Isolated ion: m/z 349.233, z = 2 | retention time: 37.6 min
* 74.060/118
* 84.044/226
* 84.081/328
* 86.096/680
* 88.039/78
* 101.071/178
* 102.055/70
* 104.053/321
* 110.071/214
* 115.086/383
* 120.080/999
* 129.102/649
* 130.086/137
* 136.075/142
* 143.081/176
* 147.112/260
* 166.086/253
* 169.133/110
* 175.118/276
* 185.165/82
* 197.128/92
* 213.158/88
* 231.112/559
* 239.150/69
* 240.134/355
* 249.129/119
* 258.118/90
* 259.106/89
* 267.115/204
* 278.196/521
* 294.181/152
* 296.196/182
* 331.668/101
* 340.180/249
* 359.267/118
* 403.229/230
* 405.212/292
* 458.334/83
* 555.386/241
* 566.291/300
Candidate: AAPVVLK
Est. probability: 95%
Calculated monoisotopic mass: 696.4534 Da | Explained intensity: 42% | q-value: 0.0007 | Precursor neutral mass: 696.451 Da | Residues the ladder does not order: V5-L6
Labelled peaks:
| m/z | ion |
|---|---|
| 147.112 | y1 |
| 359.267 | y3 |
| 458.334 | y4 |
| 555.386 | y5 |
| 278.196 | y5(2+) |
| 143.081 | b2 |
| 240.134 | b3 |
| 129.102 | y1-H2O |
| 130.086 | y1-NH3 |
| 115.086 | a2 |
| 296.196 | internal PVV |
| 84.081 | imm K-NH3 |
| 86.096 | imm L/I |

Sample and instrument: The material is from Cricetulus griseus. Conditions of this sample: strain: CHO-K1 (monoclonal antibody producing); material: cells; medium: SFM-II; treatment: temperature shift to 31 °C. The proteins underwent trypsin digestion. Tandem mass spectra were obtained on Orbitrap Eclipse by means of HCD fragmentation.